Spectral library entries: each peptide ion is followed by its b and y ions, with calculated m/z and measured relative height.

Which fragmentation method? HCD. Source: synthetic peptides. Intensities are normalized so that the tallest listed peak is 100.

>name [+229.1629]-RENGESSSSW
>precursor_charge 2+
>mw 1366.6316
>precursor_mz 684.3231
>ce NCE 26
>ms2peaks
peak 582.278 100 [b9++]
peak 538.762 38 [b8++]
peak 292.129 35 [y2]
peak 1163.549 30 [b9]
peak 205.097 27 [y1]
peak 1076.517 24 [b8]
peak 408.214 23 [b5++]
peak 495.246 19 [b7++]
peak 815.421 13 [b5]
peak 989.485 12 [b7]
peak 451.730 8 [b6++]
peak 515.314 8 [b2]
peak 553.225 7 [y5]
peak 902.453 7 [b6]

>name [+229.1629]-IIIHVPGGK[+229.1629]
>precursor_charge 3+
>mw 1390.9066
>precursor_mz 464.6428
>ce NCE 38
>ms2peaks
peak 569.422 100 [b3]
peak 587.371 72 [y4]
peak 456.338 47 [b2]
peak 490.319 43 [y3]
peak 294.189 24 [y4++]
peak 706.481 17 [b4]
peak 343.254 15 [b1]
peak 353.744 15 [b4++]
peak 433.297 12 [y2]
peak 376.276 4 [y1]
peak 686.440 2 [y5]
peak 805.550 1 [b5]

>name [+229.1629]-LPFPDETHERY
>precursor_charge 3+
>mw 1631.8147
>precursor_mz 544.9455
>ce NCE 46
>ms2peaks
peak 343.254 100 [b1]
peak 587.375 19 [b3]
peak 440.307 12 [b2]
peak 338.182 8 [y2]
peak 467.225 8 [y3]
peak 604.284 8 [y4]
peak 705.331 7 [y5]
peak 834.374 7 [y6]
peak 949.401 6 [y7]
peak 302.646 5 [y4++]
peak 1046.454 4 [y8]
peak 799.455 3 [b5]
peak 182.081 2 [y1]

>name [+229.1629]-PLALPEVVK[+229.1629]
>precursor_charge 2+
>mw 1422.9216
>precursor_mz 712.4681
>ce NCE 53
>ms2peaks
peak 440.307 100 [b2]
peak 511.344 56 [b3]
peak 376.276 33 [y1]
peak 327.223 13 [b1]
peak 475.344 13 [y2]
peak 624.428 9 [b4]
peak 574.413 6 [y3]
peak 800.508 5 [y5]
peak 703.455 2 [y4]
peak 850.524 2 [b6]

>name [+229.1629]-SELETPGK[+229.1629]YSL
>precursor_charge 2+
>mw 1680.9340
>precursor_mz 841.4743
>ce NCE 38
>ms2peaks
peak 893.529 100 [y6]
peak 688.371 86 [b4]
peak 446.245 74 [b2]
peak 789.419 62 [b5]
peak 650.879 48 [b8++]
peak 559.329 36 [b3]
peak 994.577 29 [y7]
peak 317.202 25 [b1]
peak 732.411 21 [b9++]
peak 775.927 19 [b10++]
peak 1123.620 14 [y8]
peak 739.455 10 [y4]
peak 796.477 9 [y5]
peak 1236.704 9 [y9]
peak 943.493 7 [b7]
peak 1365.746 5 [y10]
peak 886.472 2 [b6]

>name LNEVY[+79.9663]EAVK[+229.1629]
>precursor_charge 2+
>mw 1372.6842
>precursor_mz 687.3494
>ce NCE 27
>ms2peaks
peak 376.276 100 [y1]
peak 918.453 96 [y5]
peak 357.177 67 [b3]
peak 475.344 59 [y2]
peak 675.424 55 [y4]
peak 546.381 54 [y3]
peak 228.134 34 [b2]
peak 1017.522 25 [y6]
peak 456.245 23 [b4]
peak 509.265 21 [y6++]
peak 573.786 18 [y7++]
peak 630.807 14 [y8++]
peak 699.275 13 [b5]
peak 899.355 9 [b7]
peak 828.318 6 [b6]
peak 998.423 5 [b8]
peak 1146.565 2 [y7]

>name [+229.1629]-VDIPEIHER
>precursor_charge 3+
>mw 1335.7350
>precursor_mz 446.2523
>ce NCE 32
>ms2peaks
peak 444.266 100 [b2]
peak 557.350 60 [b3]
peak 441.220 40 [y3]
peak 554.305 32 [y4]
peak 683.347 26 [y5]
peak 390.704 25 [y6++]
peak 780.400 22 [y6]
peak 783.445 22 [b5]
peak 221.114 17 [y3++]
peak 175.119 12 [y1]
peak 304.162 10 [y2]
peak 277.656 9 [y4++]
peak 329.239 6 [b1]
peak 896.529 3 [b6]
peak 654.402 2 [b4]
peak 447.246 1 [y7++]

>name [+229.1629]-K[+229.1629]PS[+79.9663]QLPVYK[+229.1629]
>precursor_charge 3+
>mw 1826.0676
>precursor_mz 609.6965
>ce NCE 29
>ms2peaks
peak 735.460 100 [y4]
peak 546.815 97 [b5++]
peak 294.218 54 [b1++]
peak 539.339 23 [y2]
peak 368.234 20 [y4++]
peak 587.428 17 [b1]
peak 376.276 16 [y1]
peak 638.407 9 [y3]
peak 426.243 8 [b3++]
peak 848.544 8 [y5]
peak 976.603 6 [y6]
peak 490.273 5 [b4++]
peak 644.875 5 [b7++]
peak 1240.654 3 [y8]
peak 424.776 2 [y5++]
peak 620.831 2 [y8++]
peak 595.341 1 [b6++]